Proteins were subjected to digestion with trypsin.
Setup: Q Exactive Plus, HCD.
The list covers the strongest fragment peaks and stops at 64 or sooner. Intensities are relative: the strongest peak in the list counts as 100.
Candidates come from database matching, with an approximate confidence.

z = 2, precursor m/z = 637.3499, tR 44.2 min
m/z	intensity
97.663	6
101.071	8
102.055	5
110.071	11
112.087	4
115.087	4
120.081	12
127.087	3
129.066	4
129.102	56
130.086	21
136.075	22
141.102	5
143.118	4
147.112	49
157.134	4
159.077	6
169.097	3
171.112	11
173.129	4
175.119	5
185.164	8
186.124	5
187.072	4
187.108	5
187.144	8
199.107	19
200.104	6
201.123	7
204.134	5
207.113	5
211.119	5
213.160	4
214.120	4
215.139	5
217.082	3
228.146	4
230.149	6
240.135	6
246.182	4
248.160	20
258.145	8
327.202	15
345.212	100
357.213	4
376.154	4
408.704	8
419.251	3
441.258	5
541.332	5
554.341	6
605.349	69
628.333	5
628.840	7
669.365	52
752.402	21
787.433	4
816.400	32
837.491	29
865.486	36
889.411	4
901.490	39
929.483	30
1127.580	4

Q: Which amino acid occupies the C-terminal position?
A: Lysine (K)

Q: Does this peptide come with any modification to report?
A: Yes: deamidation on N7 and oxidation on M8.

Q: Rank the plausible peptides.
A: ARAAALN(deam)M(ox)IPTK
Conf.: firm, 99%

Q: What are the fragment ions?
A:
mz,ion
112.087,Imm-R-NH3
129.102,y1-H2O+
130.086,y1-NH3+
147.112,y1+
171.112,internal-PT-CO
199.107,internal-PT
211.119,b2-NH3+
214.120,internal-AAA
228.146,b2+
230.149,y2-H2O+
248.160,y2+
327.202,y3-H2O+
345.212,y3+
376.154,internal-LN(deam)M(ox)
408.704,b8++
441.258,b5+
541.332,y5-CH4SO+
554.341,b6+
605.349,prec-CH4SO++
628.840,prec-NH3++
669.365,b7+
752.402,b8-CH4SO+
816.400,b8+
865.486,b9-CH4SO+
901.490,a9+
929.483,b9+
1127.580,b11+

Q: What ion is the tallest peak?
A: m/z 345.212 represents y3+, namely the last 3 residues (PTK), charge 1+.

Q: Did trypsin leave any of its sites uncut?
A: 1, located after R2.

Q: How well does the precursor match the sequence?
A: Calculated m/z 637.3503 implies an error of -0.6 ppm.